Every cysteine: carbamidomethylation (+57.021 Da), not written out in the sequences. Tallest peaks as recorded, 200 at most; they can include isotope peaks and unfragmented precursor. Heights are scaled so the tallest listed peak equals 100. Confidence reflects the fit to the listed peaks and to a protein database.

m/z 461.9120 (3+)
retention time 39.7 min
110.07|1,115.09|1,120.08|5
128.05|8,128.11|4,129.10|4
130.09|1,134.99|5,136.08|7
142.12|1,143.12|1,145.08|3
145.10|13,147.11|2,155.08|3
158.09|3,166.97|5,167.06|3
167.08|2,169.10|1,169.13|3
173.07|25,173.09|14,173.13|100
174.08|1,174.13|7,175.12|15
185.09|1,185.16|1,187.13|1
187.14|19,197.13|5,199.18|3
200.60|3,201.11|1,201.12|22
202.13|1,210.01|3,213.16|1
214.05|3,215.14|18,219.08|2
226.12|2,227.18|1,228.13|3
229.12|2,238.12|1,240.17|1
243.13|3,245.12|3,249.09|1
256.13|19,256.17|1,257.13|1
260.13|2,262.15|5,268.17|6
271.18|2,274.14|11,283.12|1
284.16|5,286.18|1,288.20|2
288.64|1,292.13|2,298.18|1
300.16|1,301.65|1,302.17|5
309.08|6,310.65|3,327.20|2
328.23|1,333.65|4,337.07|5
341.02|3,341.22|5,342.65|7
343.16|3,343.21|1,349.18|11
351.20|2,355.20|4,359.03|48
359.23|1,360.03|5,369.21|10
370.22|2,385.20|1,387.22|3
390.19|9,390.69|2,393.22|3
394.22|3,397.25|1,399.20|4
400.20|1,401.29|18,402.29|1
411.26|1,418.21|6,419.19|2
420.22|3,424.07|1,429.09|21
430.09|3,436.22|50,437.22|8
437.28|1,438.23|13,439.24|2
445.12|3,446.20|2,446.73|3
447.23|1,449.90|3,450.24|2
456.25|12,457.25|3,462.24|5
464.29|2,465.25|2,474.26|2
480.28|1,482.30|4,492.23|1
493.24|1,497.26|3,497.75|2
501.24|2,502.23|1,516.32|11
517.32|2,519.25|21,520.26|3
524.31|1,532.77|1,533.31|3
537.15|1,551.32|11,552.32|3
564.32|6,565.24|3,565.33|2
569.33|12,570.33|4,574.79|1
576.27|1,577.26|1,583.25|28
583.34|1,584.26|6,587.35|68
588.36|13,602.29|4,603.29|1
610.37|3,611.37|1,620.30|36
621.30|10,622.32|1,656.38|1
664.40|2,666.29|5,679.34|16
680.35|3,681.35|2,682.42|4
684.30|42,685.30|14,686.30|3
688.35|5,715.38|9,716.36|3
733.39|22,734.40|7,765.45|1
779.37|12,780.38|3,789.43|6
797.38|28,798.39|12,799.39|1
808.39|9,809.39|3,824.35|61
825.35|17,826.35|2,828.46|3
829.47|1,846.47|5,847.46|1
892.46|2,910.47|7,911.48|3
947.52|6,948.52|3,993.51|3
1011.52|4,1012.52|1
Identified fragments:
158.09  y(1)-17
173.13  a(2)
174.13  a(2)+i
175.12  y(1)
201.12  b(2)
202.13  b(2)+i
245.12  y(2)-17
256.13  int. TAT-18
257.13  int. TAT-18+i
260.13  y(5)-64(2+)
262.15  y(2)
268.17  int. LTA-18
274.14  int. TAT
283.12  y(5)-18(2+)
284.16  b(3)-18
286.18  int. LTA
292.13  y(5)(2+)
302.17  b(3)
310.65  y(6)-64(2+)
328.23  int. TIL
333.65  y(6)-18(2+)
342.65  y(6)(2+)
343.16  y(6)(2+)+i
349.18  y(3)
355.20  b(4)-18
387.22  int. LTAT
390.19  y(7)-18(2+)
390.69  y(7)-18(2+)+i
399.20  y(7)(2+)
418.21  y(4)-18
419.19  y(4)-17
436.22  y(4)
437.22  y(4)+i
446.73  y(8)-18(2+)
447.23  y(8)-18(2+)+i
456.25  b(5)-18
457.25  b(5)-18+i
474.26  b(5)
497.26  y(9)-18(2+)
497.75  y(9)-18(2+)+i
519.25  y(5)-64
520.26  y(5)-64+i
532.77  y(10)-18(2+)
565.24  y(5)-18
569.33  b(6)-18
570.33  b(6)-18+i
583.25  y(5)
584.26  y(5)+i
620.30  y(6)-64
621.30  y(6)-64+i
666.29  y(6)-18
682.42  b(7)-18
684.30  y(6)
685.30  y(6)+i
686.30  y(6)+2i
733.39  y(7)-64
734.40  y(7)-64+i
779.37  y(7)-18
780.38  y(7)-18+i
797.38  y(7)
798.39  y(7)+i
799.39  y(7)+2i
846.47  y(8)-64
847.46  y(8)-64+i
892.46  y(8)-18
910.47  y(8)
947.52  y(9)-64
948.52  y(9)-64+i
993.51  y(9)-18
1011.52  y(9)
1012.52  y(9)+i
Peptide call: SLTATILTM[Oxidation]SSSR
Reliability: very high, 99%
Close rivals: -
Mods: oxidation on M9 | Monoisotopic mass: 1382.7075 Da | From protein: Class A basic helix-loop-helix protein 15 (BHLHA15, Q7RTS1) | Species: Homo sapiens | Observed mass: 1382.714 Da | Residues the ladder does not order: S1-L2

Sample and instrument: The specimen is from Homo sapiens. Protease used: trypsin. Fragmentation: HCD.